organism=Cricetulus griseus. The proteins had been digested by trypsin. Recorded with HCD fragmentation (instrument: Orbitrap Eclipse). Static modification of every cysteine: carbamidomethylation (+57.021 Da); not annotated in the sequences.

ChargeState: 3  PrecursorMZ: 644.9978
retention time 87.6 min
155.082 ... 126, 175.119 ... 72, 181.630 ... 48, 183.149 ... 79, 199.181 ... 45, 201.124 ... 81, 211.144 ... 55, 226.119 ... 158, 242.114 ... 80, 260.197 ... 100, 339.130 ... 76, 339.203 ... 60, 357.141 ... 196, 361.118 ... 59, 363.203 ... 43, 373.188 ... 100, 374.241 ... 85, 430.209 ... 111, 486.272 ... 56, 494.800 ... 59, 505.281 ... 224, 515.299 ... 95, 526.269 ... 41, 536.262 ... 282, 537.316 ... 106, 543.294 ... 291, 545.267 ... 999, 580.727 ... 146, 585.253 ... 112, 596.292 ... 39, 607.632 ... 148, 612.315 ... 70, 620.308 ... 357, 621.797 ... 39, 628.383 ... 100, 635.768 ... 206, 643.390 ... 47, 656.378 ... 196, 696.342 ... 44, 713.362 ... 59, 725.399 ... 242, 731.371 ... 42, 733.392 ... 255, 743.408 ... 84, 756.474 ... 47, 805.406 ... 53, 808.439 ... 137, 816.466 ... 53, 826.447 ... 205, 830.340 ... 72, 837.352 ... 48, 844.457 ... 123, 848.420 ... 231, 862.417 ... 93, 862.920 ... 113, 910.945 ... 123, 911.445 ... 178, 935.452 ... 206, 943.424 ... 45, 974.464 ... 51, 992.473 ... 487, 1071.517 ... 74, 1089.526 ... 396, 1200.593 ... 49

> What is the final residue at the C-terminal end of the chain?
Lysine (K).

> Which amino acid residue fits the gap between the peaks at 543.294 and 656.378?
A gap of 113.084 fits leucine or isoleucine (L/I), residue mass 113.084.

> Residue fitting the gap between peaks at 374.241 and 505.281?
The spacing of 131.040 matches methionine (M), whose residue mass is 131.040.

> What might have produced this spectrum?
LPQFGISTPGSDLDMNIK
Chance of being right: 99%

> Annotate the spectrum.
y2+ = 260.20, y3+ = 374.24, y4+ = 505.28, y5+ = 620.31, y6+ = 733.39, y7+ = 848.42, y8+ = 935.45, y9+ = 992.47, y10+ = 1089.53, y10++ = 545.27, b2+ = 211.14, b3+ = 339.20, b4+ = 486.27, b5+ = 543.29, b6+ = 656.38, b7+ = 743.41, b8+ = 844.46, b12+ = 1200.59, y9-H2O+ = 974.46, y10-H2O+ = 1071.52, y10-H2O++ = 536.26, b5-NH3+ = 526.27, b7-H2O+ = 725.40, b8-H2O+ = 826.45, a2+ = 183.15, a5+ = 515.30, a6+ = 628.38, a8+ = 816.47, int. PG = 155.08, int. IS = 201.12, int. PQ = 226.12, int. PGS = 242.11, int. PGSD = 357.14, int. DMN = 361.12, int. PQF = 373.19, int. PQFG = 430.21, int. PGSDLD = 585.25